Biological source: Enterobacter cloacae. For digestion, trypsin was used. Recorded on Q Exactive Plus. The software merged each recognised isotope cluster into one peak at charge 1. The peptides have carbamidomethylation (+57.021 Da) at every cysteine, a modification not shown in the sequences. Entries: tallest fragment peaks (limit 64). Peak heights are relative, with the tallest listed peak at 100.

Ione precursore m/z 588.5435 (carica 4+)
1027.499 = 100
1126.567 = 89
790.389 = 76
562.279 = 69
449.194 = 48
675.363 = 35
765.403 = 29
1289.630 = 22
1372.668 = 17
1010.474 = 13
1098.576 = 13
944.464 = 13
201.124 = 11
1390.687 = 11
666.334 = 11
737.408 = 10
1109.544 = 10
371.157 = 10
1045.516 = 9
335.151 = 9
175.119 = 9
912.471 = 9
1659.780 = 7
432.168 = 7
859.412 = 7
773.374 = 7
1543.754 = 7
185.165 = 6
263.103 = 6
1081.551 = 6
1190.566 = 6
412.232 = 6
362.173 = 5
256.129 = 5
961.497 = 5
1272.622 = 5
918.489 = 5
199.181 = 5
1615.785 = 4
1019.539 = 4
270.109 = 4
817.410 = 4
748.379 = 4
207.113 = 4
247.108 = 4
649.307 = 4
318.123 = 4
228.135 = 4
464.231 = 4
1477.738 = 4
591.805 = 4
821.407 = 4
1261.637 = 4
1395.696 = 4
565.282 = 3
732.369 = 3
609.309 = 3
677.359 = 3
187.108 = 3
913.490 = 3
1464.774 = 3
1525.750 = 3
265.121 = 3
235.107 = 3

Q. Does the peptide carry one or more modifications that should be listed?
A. Modified: yes (carbamylation on K13).

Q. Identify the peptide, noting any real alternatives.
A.
1. KTHNQGVFDVYTK(carb)DILNCR (0.90)

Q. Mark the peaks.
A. y1 = 175.119 | int LN = 228.135 | int FD-CO = 235.107 | int YT-H2O = 247.108 | int FD = 263.103 | int YT = 265.121 | y2-NH3 = 318.123 | y2 = 335.151 | int VFD = 362.173 | y3-NH3 = 432.168 | y3 = 449.194 | b12 3+ = 464.231 | y4 = 562.279 | b5 = 609.309 | b6-NH3 = 649.307 | b6 = 666.334 | y5 = 675.363 | a7 = 737.408 | b7-NH3 = 748.379 | b7 = 765.403 | y6 = 790.389 | b8 = 912.471 | y7-NH3 = 944.464 | y7 = 961.497 | b9-NH3 = 1010.474 | b9 = 1027.499 | y8-NH3 = 1045.516 | a10 = 1098.576 | b10-NH3 = 1109.544 | b10 = 1126.567 | a11 = 1261.637 | b11 = 1289.630 | b12-H2O = 1372.668 | b12 = 1390.687 | b14-NH3 = 1659.780

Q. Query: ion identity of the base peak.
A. The ion observed at m/z 1027.499 is b9. It represents the first 9 residues (KTHNQGVFD), charge 1+.